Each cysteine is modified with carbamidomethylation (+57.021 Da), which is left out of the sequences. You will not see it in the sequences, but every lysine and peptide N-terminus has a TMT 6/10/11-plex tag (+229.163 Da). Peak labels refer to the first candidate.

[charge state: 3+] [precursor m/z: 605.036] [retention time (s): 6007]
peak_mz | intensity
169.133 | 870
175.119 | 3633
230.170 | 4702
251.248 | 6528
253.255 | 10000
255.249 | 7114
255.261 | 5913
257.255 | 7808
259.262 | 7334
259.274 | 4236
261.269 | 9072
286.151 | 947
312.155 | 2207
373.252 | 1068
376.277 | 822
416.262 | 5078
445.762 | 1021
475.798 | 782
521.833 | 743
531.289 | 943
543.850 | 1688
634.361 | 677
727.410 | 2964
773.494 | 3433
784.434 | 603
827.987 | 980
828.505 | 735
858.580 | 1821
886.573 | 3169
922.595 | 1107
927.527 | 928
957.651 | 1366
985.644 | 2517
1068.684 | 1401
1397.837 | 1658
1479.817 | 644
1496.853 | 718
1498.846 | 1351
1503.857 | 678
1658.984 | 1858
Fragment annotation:
m/z 175.119: y1+ +R
m/z 416.262: y3+ +LQ
m/z 531.289: y4+ +D
m/z 727.410: y6+ +PV
m/z 927.527: y8+ +VT
m/z 773.494: b3+ +GKE
m/z 886.573: b4+ +L
m/z 985.644: b5+ +V
m/z 543.850: b6++ +T
m/z 1397.837: b9+ +PVD
m/z 286.151: y2-NH3+
m/z 1068.684: b6-H2O+
m/z 858.580: a4+
m/z 957.651: a5+
m/z 312.155: int. PVD
m/z 230.170: tag ion
Candidate peptides: {"GKELVTPVDLQR": "firm"}
Theoretical neutral mass: 1812.0875 Da
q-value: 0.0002
Observed mass: 1812.086 Da

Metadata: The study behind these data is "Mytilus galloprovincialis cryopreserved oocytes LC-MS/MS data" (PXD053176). Organism: Mytilus galloprovincialis. Conditions of this sample: material: oocytes; multiplexed conditions: seawater control, DMSO 1.5 M, ethylene glycol 1.5 M, each cryoprotectant with flash freezing or monitored slow freezing; fraction: 5. The proteins underwent trypsin digestion. Run on LTQ Orbitrap Elite.